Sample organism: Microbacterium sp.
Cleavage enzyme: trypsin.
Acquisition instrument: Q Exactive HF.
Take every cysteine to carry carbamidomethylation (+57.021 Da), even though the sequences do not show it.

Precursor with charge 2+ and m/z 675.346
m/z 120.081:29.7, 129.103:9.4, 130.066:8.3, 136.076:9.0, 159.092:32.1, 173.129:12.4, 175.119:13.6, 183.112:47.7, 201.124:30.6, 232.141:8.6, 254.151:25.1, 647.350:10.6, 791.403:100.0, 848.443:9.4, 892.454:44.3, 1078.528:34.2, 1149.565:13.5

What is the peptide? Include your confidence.
  VTAWTPEYVAGR	confident, 99%

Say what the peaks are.
791.403 (y7), 183.112 (b2-18), 892.454 (y8), 1078.528 (y9), 159.092 (Imm-W), 201.124 (b2), 254.151 (b3-18), 175.119 (y1), 1149.565 (y10), 173.129 (a2), 136.076 (Imm-Y), 232.141 (y2)

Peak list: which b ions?
b2.

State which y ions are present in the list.
y1, y2, y7, y8, y9 and y10.

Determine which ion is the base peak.
m/z 791.403 represents y7, namely the last 7 residues (PEYVAGR), charge 1+.

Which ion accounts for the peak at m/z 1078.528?
Peak at m/z 1078.528, assigned y9: the last 9 residues (WTPEYVAGR), charge 1+.